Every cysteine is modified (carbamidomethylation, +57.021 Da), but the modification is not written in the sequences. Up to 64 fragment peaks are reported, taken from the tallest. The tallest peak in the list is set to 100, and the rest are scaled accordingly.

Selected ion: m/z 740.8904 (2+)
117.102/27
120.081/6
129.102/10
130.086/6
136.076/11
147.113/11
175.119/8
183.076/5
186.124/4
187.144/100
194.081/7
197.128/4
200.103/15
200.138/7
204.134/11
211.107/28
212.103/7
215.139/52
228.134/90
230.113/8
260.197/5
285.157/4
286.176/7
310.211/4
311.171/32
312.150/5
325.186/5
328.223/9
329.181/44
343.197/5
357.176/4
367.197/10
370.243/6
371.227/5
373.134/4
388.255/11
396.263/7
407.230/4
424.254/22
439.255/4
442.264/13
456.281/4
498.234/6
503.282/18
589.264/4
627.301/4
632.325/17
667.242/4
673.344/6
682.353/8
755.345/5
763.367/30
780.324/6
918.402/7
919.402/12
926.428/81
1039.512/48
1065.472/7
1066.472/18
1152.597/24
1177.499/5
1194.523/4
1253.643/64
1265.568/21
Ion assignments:
- y1 +K, 147.11
- y2 +L, 260.20
- y3 +Q, 388.26
- y4 +D, 503.28
- y5 +E, 632.33
- y6 +M, 763.37
- y7 +Y, 926.43
- y8 +I, 1039.51
- y9 +L, 1152.60
- y10 +T, 1253.64
- b2 +VQ, 228.13
- b3 +T, 329.18
- b4 +L, 442.26
- y1-H2O, 129.10
- y1-NH3, 130.09
- y3-H2O, 370.24
- y3-NH3, 371.23
- y11-H2O^2+, 682.35
- b2-NH3, 211.11
- b3-H2O, 311.17
- b4-H2O, 424.25
- a2, 200.14
- int QT-H2O, 212.10
- int QT, 230.11
- int TLI-H2O, 310.21
- int QTL-H2O, 325.19
- int TLI, 328.22
- int QTL, 343.20
- int DQL, 357.18
- int EDQ, 373.13
- int QTLI, 456.28
- imm(Y), 136.08
Possible sequences:
- VQTLIYMEDQLK (0.99)
Calculated monoisotopic mass: 1479.7643 Da; Mass error: +1.3 ppm; From protein: long-chain-fatty-acid--CoA ligase (PSYICH_LOCUS6098, A0A9P0CQP0); Taxon: Psylliodes chrysocephalus; Precursor neutral mass: 1479.766 Da; Residues the ladder does not order: V1-Q2
Probable second peptide in the scan: TIAQFYEQMYGK, charge 2, m/z 739.85; its peaks: y2 204.13, b2 215.14, b3 286.18, y3 367.20, y7 918.40, y8 1065.47

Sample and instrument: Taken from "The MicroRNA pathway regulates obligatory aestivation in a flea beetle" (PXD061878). Species of origin: Psylliodes chrysocephalus. The sample: material: whole body, adult females (pool of 4). Proteins were digested with trypsin. The measurements used Q Exactive as the mass spectrometer and HCD for fragmentation.